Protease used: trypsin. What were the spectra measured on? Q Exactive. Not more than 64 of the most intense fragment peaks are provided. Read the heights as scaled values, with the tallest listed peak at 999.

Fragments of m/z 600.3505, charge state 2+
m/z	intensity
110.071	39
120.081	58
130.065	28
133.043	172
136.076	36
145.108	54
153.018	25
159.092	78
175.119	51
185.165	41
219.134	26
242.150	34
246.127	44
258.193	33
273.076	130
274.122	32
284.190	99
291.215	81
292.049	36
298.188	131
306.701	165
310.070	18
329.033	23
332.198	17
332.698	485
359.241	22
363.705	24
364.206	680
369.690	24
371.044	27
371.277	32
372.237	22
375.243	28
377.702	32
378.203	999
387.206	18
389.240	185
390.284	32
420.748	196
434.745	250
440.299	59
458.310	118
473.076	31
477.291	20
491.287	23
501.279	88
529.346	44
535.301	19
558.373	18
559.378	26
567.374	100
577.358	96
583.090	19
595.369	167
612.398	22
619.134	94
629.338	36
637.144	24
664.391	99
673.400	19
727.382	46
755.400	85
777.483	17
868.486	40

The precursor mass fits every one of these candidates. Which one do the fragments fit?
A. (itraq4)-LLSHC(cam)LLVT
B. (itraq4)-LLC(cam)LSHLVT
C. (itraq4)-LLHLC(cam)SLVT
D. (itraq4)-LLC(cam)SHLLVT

The answer is A.

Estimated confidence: 0.99
What each peak is: 110.07 [immonium H], 133.04 [immonium C(cam)], 145.11 [whole tag], 219.13 [y2+], 258.19 [b1+], 298.19 [b4++], 371.28 [b2+], 378.20 [b5++], 387.21 [int. C(cam)LL], 434.75 [b6++], 440.30 [b3-H2O+], 458.31 [b3+], 491.29 [b7++], 567.37 [a4+], 577.36 [b4-H2O+], 595.37 [b4+], 755.40 [b5+], 868.49 [b6+]